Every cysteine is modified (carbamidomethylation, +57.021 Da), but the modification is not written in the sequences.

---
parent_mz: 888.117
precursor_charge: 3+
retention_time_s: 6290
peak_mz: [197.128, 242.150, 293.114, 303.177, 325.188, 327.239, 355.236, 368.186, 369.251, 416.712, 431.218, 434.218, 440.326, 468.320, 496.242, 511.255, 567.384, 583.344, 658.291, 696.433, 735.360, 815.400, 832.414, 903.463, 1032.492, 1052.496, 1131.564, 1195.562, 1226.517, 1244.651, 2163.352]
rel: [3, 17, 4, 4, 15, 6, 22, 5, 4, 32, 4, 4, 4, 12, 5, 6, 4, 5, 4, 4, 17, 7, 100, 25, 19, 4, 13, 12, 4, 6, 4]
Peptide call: VAAIIVEPVQGEGGFYEAPPGFMQR (0.99)
Modified residues: none
Elemental formula: C122H184N30O35S
Calculated monoisotopic mass: 2661.3261 Da
Bonds covered: 12 of 24
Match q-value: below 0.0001
Precursor neutral mass: 2661.329 Da
Order not fixed by the main ion series: V1-A3, P8-F15, P20-F22, Q24-R25
Explained peaks:
- y(7), 832.41
- y(7)(2+), 416.71
- y(8), 903.46
- b(4), 355.24
- y(9), 1032.49
- y(6), 735.36
- b(3), 242.15
- internal PVQ, 325.19
- y(10), 1195.56
- b(5), 468.32
- y(7)-NH3, 815.40
- a(4), 327.24
- internal PVQGE, 511.26
- y(6)(2+), 368.19
- internal AAII, 369.25
- a(5), 440.33
- internal YE, 293.11
- b(7), 696.43
- y(3), 434.22
- y(2), 303.18
- b(6), 567.38
- internal PV, 197.13

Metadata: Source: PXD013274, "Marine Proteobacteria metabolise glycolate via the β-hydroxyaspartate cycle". The sample was taken from Paracoccus denitrificans PD1222. Conditions of this sample: strain: PD1222; material: cells; time: mid-exponential phase; extract: SDS lysate, tryptic peptides (SP3). The proteins were cleaved with trypsin. MS used: Q Exactive.